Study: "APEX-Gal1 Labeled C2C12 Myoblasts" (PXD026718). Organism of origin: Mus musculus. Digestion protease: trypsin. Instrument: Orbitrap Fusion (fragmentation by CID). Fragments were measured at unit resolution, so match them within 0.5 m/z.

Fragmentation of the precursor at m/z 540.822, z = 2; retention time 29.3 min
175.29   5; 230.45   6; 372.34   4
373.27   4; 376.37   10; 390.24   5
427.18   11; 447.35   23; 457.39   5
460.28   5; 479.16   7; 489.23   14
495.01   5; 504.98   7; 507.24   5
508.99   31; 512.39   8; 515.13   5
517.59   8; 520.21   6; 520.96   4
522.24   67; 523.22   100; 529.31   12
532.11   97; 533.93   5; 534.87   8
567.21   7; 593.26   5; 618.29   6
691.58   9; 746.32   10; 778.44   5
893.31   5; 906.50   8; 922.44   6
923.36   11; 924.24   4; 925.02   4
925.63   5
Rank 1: K[TMT6plex]VYASQR
Est. probability: 0.35
Other possibilities: nothing close
Neutral mass: 1079.629 Da
Annotated peaks: 175.29 is y1, 390.24 is y3, 457.39 is b2, 691.58 is b4, 778.44 is b5, 906.50 is b6, 372.34 is y3-H2O, 373.27 is y3-NH3, 532.11 is p-H2O(2+)